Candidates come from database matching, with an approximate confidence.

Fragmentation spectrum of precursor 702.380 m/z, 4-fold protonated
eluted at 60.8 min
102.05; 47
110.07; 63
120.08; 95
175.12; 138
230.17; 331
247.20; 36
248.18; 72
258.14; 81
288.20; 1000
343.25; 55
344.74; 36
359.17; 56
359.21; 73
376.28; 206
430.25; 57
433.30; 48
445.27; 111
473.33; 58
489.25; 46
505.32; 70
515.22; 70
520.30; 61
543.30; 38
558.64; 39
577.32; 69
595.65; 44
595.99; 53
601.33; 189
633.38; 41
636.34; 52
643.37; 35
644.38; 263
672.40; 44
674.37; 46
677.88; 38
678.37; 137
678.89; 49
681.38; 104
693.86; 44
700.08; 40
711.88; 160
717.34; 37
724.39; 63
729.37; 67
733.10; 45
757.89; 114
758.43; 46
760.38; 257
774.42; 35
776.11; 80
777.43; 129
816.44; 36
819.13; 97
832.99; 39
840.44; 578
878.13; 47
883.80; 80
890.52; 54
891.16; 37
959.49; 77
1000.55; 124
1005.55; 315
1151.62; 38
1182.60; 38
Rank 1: (+229.16)-EAFTVIDQN(+0.98)RDGIIDK(+229.16)EDLR (confidence 0.50); (+229.16)-EAFTVIDQ(+0.98)NRDGIIDK(+229.16)EDLR (confidence 0.45)
Fragment ions for the leading candidate: y1 = 175.12; y2 = 288.20; y5++ = 445.27; y9++ = 644.38; y11+++ = 520.30; y12+++ = 558.64; y13+++ = 601.33; b1 = 359.21; b2 = 430.25; b3 = 577.32; b4 = 678.37; b5 = 777.43; b6 = 890.52; b7 = 1005.55; b11++ = 760.38; b15++ = 959.49; b18+++ = 840.44; b19+++ = 878.13; b10-H2O++ = 693.86; internal DQN(+0.98)R = 515.22; E immonium = 102.05; F immonium = 120.08; intact tag = 230.17

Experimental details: Source species: Mus musculus. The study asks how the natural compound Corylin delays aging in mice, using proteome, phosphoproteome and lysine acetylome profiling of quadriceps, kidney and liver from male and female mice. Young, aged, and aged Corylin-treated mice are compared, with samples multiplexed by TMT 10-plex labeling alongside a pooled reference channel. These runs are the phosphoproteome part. The sample: strain: C57BL/6J; material: quadriceps muscle; extract: TiO2 phosphopeptide enrichment (acetyl-lysine flow-through); sex: male; mixed groups: young, aged, aged + Corylin, pooled reference. Digestion: trypsin. Spectrometer: Orbitrap Fusion Lumos.